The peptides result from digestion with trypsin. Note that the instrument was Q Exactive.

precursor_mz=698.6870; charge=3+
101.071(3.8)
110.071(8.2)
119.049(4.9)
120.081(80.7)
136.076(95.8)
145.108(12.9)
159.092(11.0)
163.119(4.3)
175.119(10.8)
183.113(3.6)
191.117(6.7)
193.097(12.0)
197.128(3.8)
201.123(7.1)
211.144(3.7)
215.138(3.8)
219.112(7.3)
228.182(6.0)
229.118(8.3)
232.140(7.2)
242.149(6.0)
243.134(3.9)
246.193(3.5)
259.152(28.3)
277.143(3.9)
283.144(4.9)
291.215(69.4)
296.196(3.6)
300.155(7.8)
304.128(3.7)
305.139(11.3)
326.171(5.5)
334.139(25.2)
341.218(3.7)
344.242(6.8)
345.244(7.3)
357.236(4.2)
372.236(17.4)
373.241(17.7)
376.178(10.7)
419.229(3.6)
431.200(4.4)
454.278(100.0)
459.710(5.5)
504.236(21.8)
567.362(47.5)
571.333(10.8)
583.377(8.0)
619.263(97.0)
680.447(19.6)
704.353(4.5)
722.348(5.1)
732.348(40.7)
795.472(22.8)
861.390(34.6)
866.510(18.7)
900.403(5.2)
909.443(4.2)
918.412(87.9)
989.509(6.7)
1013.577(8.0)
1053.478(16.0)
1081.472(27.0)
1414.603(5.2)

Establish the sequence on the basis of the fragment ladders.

Neutral mass 2093.039 Da (precursor m/z 698.6870, 3+).

The y ladder begins at 19.018 (water plus a proton) and is read from the C-terminus:
y1 291.215: +272.197 = K(+144.10)
y2 454.278: +163.063 = Y
y3 567.362: +113.084 = L/I
y4 680.447: +113.085 = L/I
y5 795.472: +115.025 = D
y6 866.510: +71.038 = A
y7 1013.577: +147.067 = F
Step from the final y ion to the whole peptide (MH+): 1080.47 = a gap of unknown composition

Reading from the N-terminal end, the b series starts at a proton (1.007):
b1 305.139: +304.132 = C(+57.02) with the terminal +144.10
b2 376.178: +71.039 = A
b3 504.236: +128.058 = Q
b4 619.263: +115.027 = D
b5 732.348: +113.085 = L/I
b6 861.390: +129.042 = E
b7 918.412: +57.022 = G
b8 1081.472: +163.060 = Y
b? 1414.603: +333.131 = possibly F + W, or M(+15.99) + W (order not shown)

[iTRAQ4plex]-C[Carbamidomethyl]AQDLEGYFADLLYK[iTRAQ4plex], calculated mass 2093.038 Da, is the peptide that was matched. The mass differences alone cannot distinguish L from I.

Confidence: confident
Matched peaks:
- Imm-Q, 101.07
- Imm-F, 120.08
- Imm-Y, 136.08
- intact tag, 145.11
- internal FA-CO, 191.12
- internal DL-CO, 201.12
- internal LE-CO, 215.14
- internal FA, 219.11
- internal DL, 229.12
- internal LE, 243.13
- a1, 277.14
- y1, 291.22
- internal LEG, 300.16
- b1, 305.14
- internal FAD, 334.14
- b2, 376.18
- y2, 454.28
- b3, 504.24
- y3, 567.36
- b4, 619.26
- y4, 680.45
- a5, 704.35
- b5, 732.35
- y5, 795.47
- b6, 861.39
- y6, 866.51
- b7-H2O, 900.40
- b7, 918.41
- y7, 1013.58
- a8, 1053.48
- b8, 1081.47
- b11, 1414.60